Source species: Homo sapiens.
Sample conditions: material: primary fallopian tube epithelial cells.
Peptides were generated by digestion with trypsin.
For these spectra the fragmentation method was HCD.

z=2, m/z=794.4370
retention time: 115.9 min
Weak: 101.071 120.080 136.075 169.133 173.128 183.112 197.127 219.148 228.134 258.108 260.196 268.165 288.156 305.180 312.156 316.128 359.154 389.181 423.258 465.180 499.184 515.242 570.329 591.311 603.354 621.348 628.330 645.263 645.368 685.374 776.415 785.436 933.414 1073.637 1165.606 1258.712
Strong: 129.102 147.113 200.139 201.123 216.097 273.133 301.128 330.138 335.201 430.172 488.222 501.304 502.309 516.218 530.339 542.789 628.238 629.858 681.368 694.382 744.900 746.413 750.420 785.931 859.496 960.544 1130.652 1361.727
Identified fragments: 147.11 = y1 +K, 530.34 = y4 +VQR, 645.37 = y5 +D, 746.41 = y6 +T, 859.50 = y7 +L, 960.54 = y8 +T, 1073.64 = y9 +I, 1130.65 = y10 +G, 1258.71 = y11 +Q, 629.86 = y11^2, 694.38 = y12^2 +E, 744.90 = y13^2 +T, 201.12 = b2 +VT, 515.24 = b5 +EQG, 628.33 = b6 +I, 129.10 = y1-H2O, 621.35 = y11-NH3^2, 685.37 = y12-H2O^2, 183.11 = b2-H2O, 312.16 = b3-H2O, 173.13 = a2, 785.44 = parent-H2O^2, 785.93 = parent-NH3^2, 359.15 = int. TEQ, 101.07 = Imm-Q
Rank 1: VTEQGITLTDVQRK 99%
Mods: none; Calculated mass: 1586.8628 Da; Precursor mass error: -2.1 ppm; Intensity explained: 39%; Source protein: Tensin-4 (TNS4, Q8IZW8); Protein positions: 624-637; Protein's organism: Homo sapiens; Residues the ladder does not order: V11-R13